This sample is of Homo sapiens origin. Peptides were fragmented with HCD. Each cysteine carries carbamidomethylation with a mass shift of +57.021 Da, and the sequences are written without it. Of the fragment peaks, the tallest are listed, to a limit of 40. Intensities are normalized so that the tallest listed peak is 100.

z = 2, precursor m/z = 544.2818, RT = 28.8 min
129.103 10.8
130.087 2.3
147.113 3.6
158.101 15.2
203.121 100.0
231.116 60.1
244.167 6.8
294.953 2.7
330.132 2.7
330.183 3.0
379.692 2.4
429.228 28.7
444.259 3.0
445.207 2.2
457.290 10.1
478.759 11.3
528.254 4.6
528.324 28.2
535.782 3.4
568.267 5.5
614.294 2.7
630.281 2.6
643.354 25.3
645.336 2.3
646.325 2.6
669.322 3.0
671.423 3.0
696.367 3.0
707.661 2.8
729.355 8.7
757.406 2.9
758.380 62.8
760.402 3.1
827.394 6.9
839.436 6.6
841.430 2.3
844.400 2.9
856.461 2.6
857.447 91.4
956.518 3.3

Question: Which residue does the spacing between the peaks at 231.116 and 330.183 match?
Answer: A residue mass of 99.068, that of valine (V), matches the observed gap of 99.067.

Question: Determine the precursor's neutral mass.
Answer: Taking the proton mass 1.00728 off the m/z and then multiplying by 2 gives 1086.549 Da.

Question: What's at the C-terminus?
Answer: It is lysine (K).

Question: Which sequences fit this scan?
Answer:
  MVVN(+0.98)DAGRPK (99%)

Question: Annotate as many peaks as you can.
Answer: 129.103: y1-H2O, 130.087: y1-NH3, 147.113: y1, 203.121: a2, 231.116: b2, 244.167: y2, 330.132: VN(+0.98)D internal, 330.183: b3, 379.692: y7(2+), 429.228: y8(2+), 445.207: b4, 457.290: y4, 478.759: y9(2+), 528.324: y5, 643.354: y6, 758.380: y7, 839.436: y8-H2O, 844.400: b8, 857.447: y8, 956.518: y9

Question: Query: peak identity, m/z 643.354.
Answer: m/z 643.354 is due to y6, that is, the last 6 residues (DAGRPK), charge 1+.

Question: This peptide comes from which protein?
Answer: Heat shock cognate 71 kDa protein (HSPA8, P11142), residues 93 to 102.

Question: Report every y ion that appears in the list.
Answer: y1, y2, y4, y5, y6, y7, y8 and y9.

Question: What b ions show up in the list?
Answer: b2, b3, b4 and b8.